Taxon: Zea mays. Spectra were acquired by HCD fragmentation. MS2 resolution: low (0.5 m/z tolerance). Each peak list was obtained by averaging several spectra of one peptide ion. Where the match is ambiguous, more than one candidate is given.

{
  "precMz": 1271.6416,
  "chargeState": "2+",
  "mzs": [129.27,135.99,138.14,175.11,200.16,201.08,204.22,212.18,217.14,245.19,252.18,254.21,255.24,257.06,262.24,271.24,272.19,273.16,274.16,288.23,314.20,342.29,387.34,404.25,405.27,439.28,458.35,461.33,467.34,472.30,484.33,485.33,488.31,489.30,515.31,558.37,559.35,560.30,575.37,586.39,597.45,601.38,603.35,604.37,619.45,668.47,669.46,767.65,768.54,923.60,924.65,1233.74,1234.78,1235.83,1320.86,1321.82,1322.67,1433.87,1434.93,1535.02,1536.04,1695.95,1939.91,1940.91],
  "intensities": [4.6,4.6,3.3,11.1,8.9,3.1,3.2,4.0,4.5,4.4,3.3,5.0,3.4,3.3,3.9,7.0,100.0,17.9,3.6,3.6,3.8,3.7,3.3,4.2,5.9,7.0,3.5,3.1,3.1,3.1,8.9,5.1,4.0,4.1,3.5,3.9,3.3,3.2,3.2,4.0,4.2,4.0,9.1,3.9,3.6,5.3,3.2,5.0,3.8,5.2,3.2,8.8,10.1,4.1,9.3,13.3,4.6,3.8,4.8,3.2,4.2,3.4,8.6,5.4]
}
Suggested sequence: AQAANFPFC[Carbamidomethyl]TISPN[Deamidated]VGVVAIPDPR
Match probability: 98%
Not ruled out: -
Molecular formula: C114H176N30O34S | Theoretical neutral mass: 2541.2686 Da
Explained peaks:
175.11: y1 +R
272.19: y2 +P
387.34: y3 +D
484.33: y4 +P
597.45: y5 +I
668.47: y6 +A
767.65: y7 +V
923.60: y9 +GV
1234.78: y12 +PN[Deamidated]V
1321.82: y13 +S
1434.93: y14 +I
1536.04: y15 +T
1695.95: y16 +C[Carbamidomethyl]
1939.91: y18 +PF
200.16: b2 +AQ
271.24: b3 +A
342.29: b4 +A
603.35: b6 +NF
467.34: y4-NH3
439.28: b5-NH3
586.39: b6-NH3
314.20: a4
575.37: a6
604.37: b6 iso1
924.65: y9 iso1
1235.83: y12 iso1
1322.67: y13 iso1
1940.91: y18 iso1